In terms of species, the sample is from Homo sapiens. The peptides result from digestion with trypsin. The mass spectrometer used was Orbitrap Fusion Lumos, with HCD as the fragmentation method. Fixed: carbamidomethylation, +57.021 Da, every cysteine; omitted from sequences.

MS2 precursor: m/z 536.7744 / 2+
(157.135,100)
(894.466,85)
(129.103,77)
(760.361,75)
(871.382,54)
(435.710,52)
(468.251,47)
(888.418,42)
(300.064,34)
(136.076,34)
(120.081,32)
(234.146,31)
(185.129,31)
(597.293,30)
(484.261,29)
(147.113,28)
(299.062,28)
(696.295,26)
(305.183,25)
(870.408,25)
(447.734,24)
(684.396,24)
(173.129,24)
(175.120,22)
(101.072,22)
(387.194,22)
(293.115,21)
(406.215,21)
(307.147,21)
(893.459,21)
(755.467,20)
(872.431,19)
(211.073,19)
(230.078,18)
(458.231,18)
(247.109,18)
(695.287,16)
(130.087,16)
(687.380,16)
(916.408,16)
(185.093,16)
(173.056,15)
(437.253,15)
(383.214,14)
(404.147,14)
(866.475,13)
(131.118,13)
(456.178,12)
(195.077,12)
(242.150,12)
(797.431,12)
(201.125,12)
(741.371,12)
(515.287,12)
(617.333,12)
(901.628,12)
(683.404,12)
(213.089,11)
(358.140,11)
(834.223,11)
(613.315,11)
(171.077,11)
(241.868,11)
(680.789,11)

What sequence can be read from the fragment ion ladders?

Precursor m/z 536.7744, charge 2+, neutral mass 1071.534 Da.

y ladder, starting at 19.018 for water plus a proton, read from the C-terminus:
y1 147.113: +128.095 = K
y2 234.146: +87.033 = S
y3 305.183: +71.037 = A
y4 468.251: +163.068 = Y
y5 597.293: +129.042 = E
y6 760.361: +163.068 = Y
y7 888.418: +128.057 = Q
Last y ion to MH+: 184.12 = possibly A + L/I

That gives <gap 184.12>QYEYASK; these steps do not settle the rest.

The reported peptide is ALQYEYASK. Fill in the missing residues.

- AL: calculated 184.121, observed 184.12
Whole peptide: calculated 1071.524 Da, measured 1071.534.

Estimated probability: 99%
Annotated peaks:
| m/z | ion |
|---|---|
| 157.135 | a2 |
| 129.103 | y1-H2O |
| 760.361 | y6 |
| 871.382 | y7-NH3 |
| 435.710 | y7-H2O++ |
| 468.251 | y4 |
| 888.418 | y7 |
| 136.076 | imm Y |
| 234.146 | y2 |
| 185.129 | b2 |
| 597.293 | y5 |
| 147.113 | y1 |
| 305.183 | y3 |
| 870.408 | y7-H2O |
| 101.072 | imm Q |
| 130.087 | y1-NH3 |
| 456.178 | YEY internal |